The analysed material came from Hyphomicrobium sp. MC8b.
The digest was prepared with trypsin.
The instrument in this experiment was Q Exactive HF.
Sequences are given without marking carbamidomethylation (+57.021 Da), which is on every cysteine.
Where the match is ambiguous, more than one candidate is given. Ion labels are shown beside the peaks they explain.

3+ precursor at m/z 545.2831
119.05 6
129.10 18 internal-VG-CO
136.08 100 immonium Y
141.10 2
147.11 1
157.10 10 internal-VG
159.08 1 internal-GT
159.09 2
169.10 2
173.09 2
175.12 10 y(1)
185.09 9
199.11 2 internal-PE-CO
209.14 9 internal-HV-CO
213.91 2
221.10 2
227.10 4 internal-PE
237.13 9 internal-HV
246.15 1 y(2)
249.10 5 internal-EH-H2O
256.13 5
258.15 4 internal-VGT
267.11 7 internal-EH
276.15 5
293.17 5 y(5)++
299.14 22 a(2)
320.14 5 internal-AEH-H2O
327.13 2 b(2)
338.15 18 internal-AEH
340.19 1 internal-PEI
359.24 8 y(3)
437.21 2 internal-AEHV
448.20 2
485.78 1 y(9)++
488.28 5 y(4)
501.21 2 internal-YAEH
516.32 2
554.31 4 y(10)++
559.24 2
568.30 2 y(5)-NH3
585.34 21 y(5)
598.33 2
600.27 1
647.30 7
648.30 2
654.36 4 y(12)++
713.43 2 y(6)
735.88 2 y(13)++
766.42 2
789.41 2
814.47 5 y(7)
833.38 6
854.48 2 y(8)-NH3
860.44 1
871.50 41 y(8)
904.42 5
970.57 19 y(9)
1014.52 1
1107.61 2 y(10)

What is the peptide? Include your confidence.
YYAEHVGTKPEIAR (prob. 99%)

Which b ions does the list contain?
b2.

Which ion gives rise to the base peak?
The ion observed at m/z 136.08 is immonium Y. It represents the immonium ion of tyrosine.

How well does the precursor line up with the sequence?
We calculate m/z 545.2826, so the error is +0.9 ppm.